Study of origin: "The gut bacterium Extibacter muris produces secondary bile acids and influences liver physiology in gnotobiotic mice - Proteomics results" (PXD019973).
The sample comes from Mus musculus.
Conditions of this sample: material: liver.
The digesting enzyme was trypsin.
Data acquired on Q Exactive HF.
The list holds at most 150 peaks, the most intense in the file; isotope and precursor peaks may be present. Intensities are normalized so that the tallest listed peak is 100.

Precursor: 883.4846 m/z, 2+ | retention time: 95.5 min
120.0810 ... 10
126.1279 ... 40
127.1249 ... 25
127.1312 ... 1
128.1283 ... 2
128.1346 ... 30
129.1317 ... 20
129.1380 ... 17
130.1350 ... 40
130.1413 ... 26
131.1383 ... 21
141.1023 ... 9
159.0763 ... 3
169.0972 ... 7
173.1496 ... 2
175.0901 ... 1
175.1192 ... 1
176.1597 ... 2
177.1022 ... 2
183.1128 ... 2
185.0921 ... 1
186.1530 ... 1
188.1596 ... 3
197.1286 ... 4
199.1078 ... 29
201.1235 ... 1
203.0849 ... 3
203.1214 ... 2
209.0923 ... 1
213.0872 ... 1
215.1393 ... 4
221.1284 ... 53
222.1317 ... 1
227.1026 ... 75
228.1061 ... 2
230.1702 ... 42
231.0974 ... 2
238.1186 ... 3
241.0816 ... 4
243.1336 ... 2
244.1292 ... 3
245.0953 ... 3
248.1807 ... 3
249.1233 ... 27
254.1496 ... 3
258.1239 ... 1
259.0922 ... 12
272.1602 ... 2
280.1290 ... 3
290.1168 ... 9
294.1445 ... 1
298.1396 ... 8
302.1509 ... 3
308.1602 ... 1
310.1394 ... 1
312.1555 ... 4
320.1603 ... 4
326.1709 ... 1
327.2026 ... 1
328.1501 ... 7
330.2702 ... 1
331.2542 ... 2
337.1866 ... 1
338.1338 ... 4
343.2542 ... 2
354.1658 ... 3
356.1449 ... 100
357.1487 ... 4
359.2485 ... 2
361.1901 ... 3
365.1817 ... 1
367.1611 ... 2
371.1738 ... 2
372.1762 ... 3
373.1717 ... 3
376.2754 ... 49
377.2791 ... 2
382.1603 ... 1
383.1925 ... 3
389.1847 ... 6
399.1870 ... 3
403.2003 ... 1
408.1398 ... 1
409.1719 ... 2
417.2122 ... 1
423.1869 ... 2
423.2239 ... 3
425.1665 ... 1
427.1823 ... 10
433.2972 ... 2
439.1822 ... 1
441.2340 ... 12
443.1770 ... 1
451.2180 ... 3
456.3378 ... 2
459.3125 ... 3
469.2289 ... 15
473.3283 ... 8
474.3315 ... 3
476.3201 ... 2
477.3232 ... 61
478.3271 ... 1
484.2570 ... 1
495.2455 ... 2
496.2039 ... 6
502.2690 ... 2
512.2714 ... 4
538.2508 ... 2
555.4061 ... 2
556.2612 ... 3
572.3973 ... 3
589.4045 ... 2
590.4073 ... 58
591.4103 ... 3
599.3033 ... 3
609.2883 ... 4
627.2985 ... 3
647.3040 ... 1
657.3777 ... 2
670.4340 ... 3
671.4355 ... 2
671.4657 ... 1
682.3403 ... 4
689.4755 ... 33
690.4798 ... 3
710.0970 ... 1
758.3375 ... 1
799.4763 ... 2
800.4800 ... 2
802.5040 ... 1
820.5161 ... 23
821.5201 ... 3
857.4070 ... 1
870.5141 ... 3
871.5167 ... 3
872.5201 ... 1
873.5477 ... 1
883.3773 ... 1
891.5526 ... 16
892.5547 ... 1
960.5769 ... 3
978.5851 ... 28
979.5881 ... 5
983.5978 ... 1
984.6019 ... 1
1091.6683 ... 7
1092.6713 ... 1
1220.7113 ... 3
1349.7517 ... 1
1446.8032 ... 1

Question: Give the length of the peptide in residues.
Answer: It has 14 residues.

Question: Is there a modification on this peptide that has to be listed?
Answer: Yes, the peptide is modified: a TMT 6/10/11-plex tag on K14.

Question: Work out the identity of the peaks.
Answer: 376.2754 [y(1)], 477.3232 [y(2)], 590.4073 [y(3)], 689.4755 [y(4)], 820.5161 [y(5)], 891.5526 [y(6)], 978.5851 [y(7)], 1091.6683 [y(8)], 1220.7113 [y(9)], 1349.7517 [y(10)], 1446.8032 [y(11)], 249.1233 [b(2)], 320.1603 [b(3)], 417.2122 [b(4)], 359.2485 [y(1)-NH3], 459.3125 [y(2)-H2O], 572.3973 [y(3)-H2O], 671.4657 [y(4)-H2O], 802.5040 [y(5)-H2O], 873.5477 [y(6)-H2O], 960.5769 [y(7)-H2O], 302.1509 [b(3)-H2O], 857.4070 [b(8)-H2O], 221.1284 [a(2)], 141.1023 [int AP-CO], 159.0763 [int SA], 169.0972 [int AP], 175.0901 [int AM-CO], 183.1128 [int IS-H2O], 197.1286 [int LT-H2O], 199.1078 [int PE-CO], 201.1235 [int IS], 203.0849 [int AM], 209.0923 [int PE-H2O], 215.1393 [int LT], 227.1026 [int PE], 231.0974 [int EE-CO], 241.0816 [int EE-H2O], 243.1336 [int EI], 254.1496 [int ISA-H2O], 259.0922 [int EE], 272.1602 [int ISA], 280.1290 [int APE-H2O], 290.1168 [int SAM], 298.1396 [int APE], 338.1338 [int PEE-H2O], 354.1658 [int EEI-H2O], 356.1449 [int PEE], 372.1762 [int EEI], 389.1847 [int SAMV], 403.2003 [int ISAM], 427.1823 [int APEE], 469.2289 [int PEEI], 556.2612 [int PEEIS], 627.2985 [int PEEISA], 120.0810 [imm F], 230.1702 [whole tag], 126.1279 [reporter ion], 127.1249 [reporter ion], 127.1312 [reporter ion], 128.1283 [reporter ion], 128.1346 [reporter ion], 129.1317 [reporter ion], 129.1380 [reporter ion], 130.1350 [reporter ion], 130.1413 [reporter ion], 131.1383 [reporter ion], 222.1317 [a(2) M+1], 228.1061 [int PE M+1], 357.1487 [int PEE M+1], 377.2791 [y(1) M+1], 478.3271 [y(2) M+1], 591.4103 [y(3) M+1], 690.4798 [y(4) M+1], 821.5201 [y(5) M+1], 892.5547 [y(6) M+1], 979.5881 [y(7) M+1], 1092.6713 [y(8) M+1]

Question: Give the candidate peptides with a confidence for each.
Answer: TFAPEEISAMVLTK(+229.16)
ID confidence: 0.99
Close rivals: n/a

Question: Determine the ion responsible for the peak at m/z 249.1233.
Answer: For m/z 249.1233, the assignment is b(2): the first 2 residues (TF), charge 1+.

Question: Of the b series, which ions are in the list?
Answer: b2, b3 and b4.

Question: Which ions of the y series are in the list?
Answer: y1, y2, y3, y4, y5, y6, y7, y8, y9, y10 and y11.